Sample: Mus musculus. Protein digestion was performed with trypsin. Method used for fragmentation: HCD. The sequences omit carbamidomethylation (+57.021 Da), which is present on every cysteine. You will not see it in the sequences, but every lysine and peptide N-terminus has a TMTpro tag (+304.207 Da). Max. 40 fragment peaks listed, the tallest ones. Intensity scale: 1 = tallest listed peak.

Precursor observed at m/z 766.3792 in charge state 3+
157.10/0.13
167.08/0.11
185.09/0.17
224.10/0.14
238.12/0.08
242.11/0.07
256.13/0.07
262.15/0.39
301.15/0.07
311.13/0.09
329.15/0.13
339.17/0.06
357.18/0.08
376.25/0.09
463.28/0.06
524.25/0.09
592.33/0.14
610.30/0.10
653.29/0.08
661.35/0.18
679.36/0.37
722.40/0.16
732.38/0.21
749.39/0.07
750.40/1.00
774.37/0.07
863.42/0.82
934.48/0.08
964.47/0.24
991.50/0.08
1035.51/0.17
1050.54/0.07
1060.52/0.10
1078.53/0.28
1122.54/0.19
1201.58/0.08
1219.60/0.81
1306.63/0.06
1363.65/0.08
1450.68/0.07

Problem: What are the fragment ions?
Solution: 262.15 (y2) | 524.25 (y4) | 653.29 (y5) | 863.42 (y7) | 964.47 (y8) | 1035.51 (y9) | 1122.54 (y10) | 1219.60 (y11) | 610.30 (y11 2+) | 1306.63 (y12) | 1363.65 (y13) | 1450.68 (y14) | 774.37 (y15 2+) | 376.25 (b1) | 463.28 (b2) | 592.33 (b3) | 679.36 (b4) | 750.40 (b5) | 934.48 (b7) | 991.50 (b8) | 1078.53 (b9) | 1201.58 (y11-H2O) | 661.35 (b4-H2O) | 732.38 (b5-H2O) | 1060.52 (b9-H2O) | 722.40 (a5) | 1050.54 (a9) | 157.10 (internal PS-CO) | 167.08 (internal PS-H2O) | 185.09 (internal PS) | 224.10 (internal PSG-H2O) | 238.12 (internal SAP-H2O) | 242.11 (internal PSG) | 256.13 (internal SAP) | 329.15 (internal PSGS) | 357.18 (internal PSAT)

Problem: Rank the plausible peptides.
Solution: ASESAPSGSPSATPLEFDSR
Conf.: 0.99

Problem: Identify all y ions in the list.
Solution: y2, y4, y5, y7, y8, y9, y10, y11, y12, y13, y14 and y15.